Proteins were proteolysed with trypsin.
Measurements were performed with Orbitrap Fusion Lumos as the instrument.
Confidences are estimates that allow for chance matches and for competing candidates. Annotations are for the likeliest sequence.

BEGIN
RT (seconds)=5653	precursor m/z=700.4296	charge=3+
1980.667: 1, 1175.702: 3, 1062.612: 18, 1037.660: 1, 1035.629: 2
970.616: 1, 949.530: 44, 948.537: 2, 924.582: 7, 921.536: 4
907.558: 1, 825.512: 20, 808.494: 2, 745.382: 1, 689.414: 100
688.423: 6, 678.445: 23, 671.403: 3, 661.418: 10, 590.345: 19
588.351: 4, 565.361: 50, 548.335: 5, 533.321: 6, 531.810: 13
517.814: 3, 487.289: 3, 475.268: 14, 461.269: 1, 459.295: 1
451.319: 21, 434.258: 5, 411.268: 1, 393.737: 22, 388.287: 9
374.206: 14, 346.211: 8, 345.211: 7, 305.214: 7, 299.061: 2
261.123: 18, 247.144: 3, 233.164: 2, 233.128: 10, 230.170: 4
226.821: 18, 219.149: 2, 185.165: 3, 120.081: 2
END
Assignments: y1 +K[+304.2071] at 451.319, y2 +N at 565.361, y3 +L at 678.445, y4 +F at 825.512, y5 +V at 924.582, y6 +I at 1037.660, b1 +[+304.2071]-Q[+0.9840] at 434.258, b2 +V at 533.321, b3 +G at 590.345, b4 +V at 689.414, b6 +PY at 949.530, b7 +I at 1062.612, b8 +I at 1175.702, y2-NH3 at 548.335, y3-NH3 at 661.418, y4-NH3 at 808.494, y5-NH3 at 907.558, b4-H2O at 671.403, a6 at 921.536, int. VF-CO at 219.149, int. PY-CO at 233.128, int. VF at 247.144, int. PY at 261.123, int. PYI at 374.206, int. PYII at 487.289, immonium F at 120.081, cleaved tag at 305.214
Best match: [+304.2071]-Q[+0.9840]VGVPYIIVFLNK[+304.2071] (99%)
Modifications: a TMTpro tag on the N-terminus, deamidation on Q1 and a TMTpro tag on K13
Chemical formula: C89[13C]14H165N17[15N]4O24
Calculated monoisotopic mass: 2098.2687 Da
Matched intensity: 76%
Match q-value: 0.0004
Neutral mass: 2098.267 Da
Stretches of unproven order: P5-Y6